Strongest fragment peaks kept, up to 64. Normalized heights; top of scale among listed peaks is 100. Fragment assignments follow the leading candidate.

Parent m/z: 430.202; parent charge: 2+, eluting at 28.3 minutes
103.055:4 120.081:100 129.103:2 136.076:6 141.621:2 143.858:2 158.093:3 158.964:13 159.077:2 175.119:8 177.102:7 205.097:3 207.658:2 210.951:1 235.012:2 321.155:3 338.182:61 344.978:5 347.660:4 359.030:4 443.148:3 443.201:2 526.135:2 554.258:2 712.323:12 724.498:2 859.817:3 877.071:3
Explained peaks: y1 +R (175.119), y2 +Y (338.182), y4 +TD (554.258), y6 +GT (712.323), b2 +FG (205.097), y1-NH3 (158.093), y2-NH3 (321.155), y6-H2O++ (347.660), a2 (177.102), GT internal (159.077), F immonium (120.081), Y immonium (136.076)
ID: FGTTDYR (confidence 98%)
Modifications: none
Formula: C38H54N10O13
Calculated monoisotopic mass: 858.3872 Da
Share of listed intensity explained: 81%
Bond coverage: 5 of 6
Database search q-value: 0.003

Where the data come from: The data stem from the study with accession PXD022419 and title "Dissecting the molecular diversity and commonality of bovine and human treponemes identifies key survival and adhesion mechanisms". Sample details: material: cell pellet. Proteolysis was carried out with trypsin. Instrument for these spectra: Q Exactive.